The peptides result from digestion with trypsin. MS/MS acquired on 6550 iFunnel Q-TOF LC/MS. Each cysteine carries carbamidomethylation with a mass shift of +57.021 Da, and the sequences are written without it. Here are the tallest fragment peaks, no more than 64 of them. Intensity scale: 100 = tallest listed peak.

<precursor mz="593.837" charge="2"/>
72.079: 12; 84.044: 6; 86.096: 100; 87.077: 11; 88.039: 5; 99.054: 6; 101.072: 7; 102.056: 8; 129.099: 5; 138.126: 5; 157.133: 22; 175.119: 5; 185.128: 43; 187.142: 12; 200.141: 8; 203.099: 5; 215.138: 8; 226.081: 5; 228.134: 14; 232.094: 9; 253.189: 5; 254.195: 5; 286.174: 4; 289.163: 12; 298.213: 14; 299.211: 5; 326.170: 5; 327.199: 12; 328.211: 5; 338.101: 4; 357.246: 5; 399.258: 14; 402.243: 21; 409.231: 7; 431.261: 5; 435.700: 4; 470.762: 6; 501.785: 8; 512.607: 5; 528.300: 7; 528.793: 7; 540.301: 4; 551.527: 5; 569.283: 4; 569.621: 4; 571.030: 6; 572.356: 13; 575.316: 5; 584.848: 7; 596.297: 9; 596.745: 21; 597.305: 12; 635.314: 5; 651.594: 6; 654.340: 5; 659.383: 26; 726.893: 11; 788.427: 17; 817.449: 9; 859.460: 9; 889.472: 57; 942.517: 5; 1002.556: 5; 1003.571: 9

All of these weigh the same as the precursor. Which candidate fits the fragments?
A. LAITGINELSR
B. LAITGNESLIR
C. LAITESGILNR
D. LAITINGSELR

C (LAITESGILNR).

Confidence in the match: 0.99
Matched peaks:
y1 175.119
y2 289.163
y3 402.243
y5 572.356
y6 659.383
y7 788.427
y8 889.472
y9 1002.556
y9^2 501.785
b2 185.128
b3 298.213
b4 399.258
b5 528.300
y10-17^2 528.793
b7-18 654.340
a2 157.133
int IT-28 187.142
int IT 215.138
int LN 228.134
int AIT 286.174
immonium E-18 84.044
immonium L/I 86.096
immonium E 102.056